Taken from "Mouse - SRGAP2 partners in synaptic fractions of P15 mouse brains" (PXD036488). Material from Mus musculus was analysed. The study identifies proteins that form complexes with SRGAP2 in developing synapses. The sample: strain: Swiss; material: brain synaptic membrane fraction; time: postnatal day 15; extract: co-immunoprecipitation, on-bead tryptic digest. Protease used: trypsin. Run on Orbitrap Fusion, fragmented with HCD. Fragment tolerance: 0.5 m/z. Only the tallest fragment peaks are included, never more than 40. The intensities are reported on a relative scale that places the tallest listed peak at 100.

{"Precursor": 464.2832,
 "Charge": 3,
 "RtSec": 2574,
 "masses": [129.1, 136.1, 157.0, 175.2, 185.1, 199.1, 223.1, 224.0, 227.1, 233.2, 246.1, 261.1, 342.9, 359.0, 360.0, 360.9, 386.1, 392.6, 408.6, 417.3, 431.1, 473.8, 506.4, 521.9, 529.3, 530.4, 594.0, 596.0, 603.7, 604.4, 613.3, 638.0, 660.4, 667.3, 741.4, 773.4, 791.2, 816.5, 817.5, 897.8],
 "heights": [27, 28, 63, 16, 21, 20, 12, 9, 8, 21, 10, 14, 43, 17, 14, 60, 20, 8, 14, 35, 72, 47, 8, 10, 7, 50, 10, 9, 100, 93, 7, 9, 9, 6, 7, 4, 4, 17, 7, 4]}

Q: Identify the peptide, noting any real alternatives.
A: ALFLIPRNPPPR, 99%

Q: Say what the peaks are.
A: 157.0 a2 or y1-H2O | 175.2 y1 | 185.1 b2 | 417.3 y7²⁺ | 473.8 y8²⁺ | 530.4 y9²⁺ | 603.7 y10²⁺ | 660.4 y11²⁺ | 816.5 y7-NH3 | 817.5 y7-NH3 13C

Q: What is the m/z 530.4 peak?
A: m/z 530.4 represents y9²⁺, namely the last 9 residues (LIPRNPPPR), charge 2+.